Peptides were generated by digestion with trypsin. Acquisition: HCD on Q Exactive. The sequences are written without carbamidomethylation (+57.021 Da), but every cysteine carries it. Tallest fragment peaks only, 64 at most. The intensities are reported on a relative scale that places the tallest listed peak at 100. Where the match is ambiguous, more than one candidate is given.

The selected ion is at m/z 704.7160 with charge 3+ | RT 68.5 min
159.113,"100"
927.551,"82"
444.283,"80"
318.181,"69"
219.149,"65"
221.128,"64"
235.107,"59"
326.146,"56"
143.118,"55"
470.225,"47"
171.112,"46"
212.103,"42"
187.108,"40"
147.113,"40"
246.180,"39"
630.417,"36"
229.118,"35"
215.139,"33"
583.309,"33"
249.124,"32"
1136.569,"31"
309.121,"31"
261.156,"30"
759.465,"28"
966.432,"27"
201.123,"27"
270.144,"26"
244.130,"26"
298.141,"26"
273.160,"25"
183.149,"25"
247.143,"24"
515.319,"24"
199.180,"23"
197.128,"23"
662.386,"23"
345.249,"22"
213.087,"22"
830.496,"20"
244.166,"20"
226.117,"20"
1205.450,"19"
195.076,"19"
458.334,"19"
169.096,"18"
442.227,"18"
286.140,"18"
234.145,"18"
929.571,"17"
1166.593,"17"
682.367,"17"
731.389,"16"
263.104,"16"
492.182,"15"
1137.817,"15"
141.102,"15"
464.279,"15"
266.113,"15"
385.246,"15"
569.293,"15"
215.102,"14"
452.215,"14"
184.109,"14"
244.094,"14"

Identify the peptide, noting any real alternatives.
GLFVEISNPNNPAETAIVVK, probability 99%

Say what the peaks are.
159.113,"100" [?]
927.551,"82" [y9]
444.283,"80" [?]
318.181,"69" [b3]
219.149,"65" [?]
221.128,"64" [?]
235.107,"59" [?]
326.146,"56" [NPN internal]
143.118,"55" [a2]
470.225,"47" [PAETA internal]
171.112,"46" [b2]
212.103,"42" [?]
187.108,"40" [?]
147.113,"40" [y1]
246.180,"39" [y2]
630.417,"36" [y6]
229.118,"35" [?]
215.139,"33" [?]
583.309,"33" [PAETAI internal]
249.124,"32" [?]
1136.569,"31" [?]
309.121,"31" [?]
261.156,"30" [?]
759.465,"28" [y7]
966.432,"27" [?]
201.123,"27" [?]
270.144,"26" [?]
244.130,"26" [?]
298.141,"26" [PAE internal]
273.160,"25" [?]
183.149,"25" [?]
247.143,"24" [?]
515.319,"24" [?]
199.180,"23" [?]
197.128,"23" [?]
662.386,"23" [?]
345.249,"22" [y3]
213.087,"22" [?]
830.496,"20" [y8]
244.166,"20" [?]
226.117,"20" [?]
1205.450,"19" [?]
195.076,"19" [?]
458.334,"19" [y4]
169.096,"18" [?]
442.227,"18" [?]
286.140,"18" [?]
234.145,"18" [?]
929.571,"17" [?]
1166.593,"17" [?]
682.367,"17" [?]
731.389,"16" [?]
263.104,"16" [?]
492.182,"15" [?]
1137.817,"15" [?]
141.102,"15" [?]
464.279,"15" [y9²⁺]
266.113,"15" [?]
385.246,"15" [TAIV internal]
569.293,"15" [?]
215.102,"14" [?]
452.215,"14" [?]
184.109,"14" [?]
244.094,"14" [?]

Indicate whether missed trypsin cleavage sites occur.
Missed sites: 0.